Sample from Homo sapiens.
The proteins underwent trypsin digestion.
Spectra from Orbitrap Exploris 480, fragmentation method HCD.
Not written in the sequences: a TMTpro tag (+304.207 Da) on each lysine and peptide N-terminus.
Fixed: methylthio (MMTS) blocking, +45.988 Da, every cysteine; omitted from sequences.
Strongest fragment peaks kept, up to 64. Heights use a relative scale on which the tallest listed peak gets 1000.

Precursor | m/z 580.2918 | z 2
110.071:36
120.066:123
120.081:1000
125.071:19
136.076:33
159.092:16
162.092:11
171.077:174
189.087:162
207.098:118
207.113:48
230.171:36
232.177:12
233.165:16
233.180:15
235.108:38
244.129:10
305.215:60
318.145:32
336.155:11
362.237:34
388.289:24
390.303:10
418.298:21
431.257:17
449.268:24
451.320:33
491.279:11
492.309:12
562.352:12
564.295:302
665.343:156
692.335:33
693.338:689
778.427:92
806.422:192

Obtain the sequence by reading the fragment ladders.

The precursor sits at m/z 580.2918 with charge 2+, so the neutral mass is 1158.569 Da.

b ions, from the N-terminus, starting at a proton (1.007):
b1 362.237: +361.230 = G with the terminal +304.21
b2 449.268: +87.031 = S
b3 564.295: +115.027 = D
b4 693.338: +129.043 = E
b5 806.422: +113.084 = L/I
What remains between the final b ion and the whole peptide (MH+, less water)? 335.14 = an open gap

From these steps alone: GSDEL[335.14 Da]. L = Leu or Ile.

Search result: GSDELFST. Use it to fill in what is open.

FST accounts for the 335.14 gap (calc. 335.148).
Total: 1158.573 Da calculated, 1158.569 Da from the precursor.

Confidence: 99%
Marked peaks:
120.066 → y1
120.081 → immonium F
189.087 → y2-18
207.098 → y2
207.113 → internal FS-28
235.108 → internal FS
305.215 → intact tag
336.155 → y3-18
362.237 → b1
431.257 → b2-18
449.268 → b2
564.295 → b3
665.343 → a4
693.338 → b4
778.427 → a5
806.422 → b5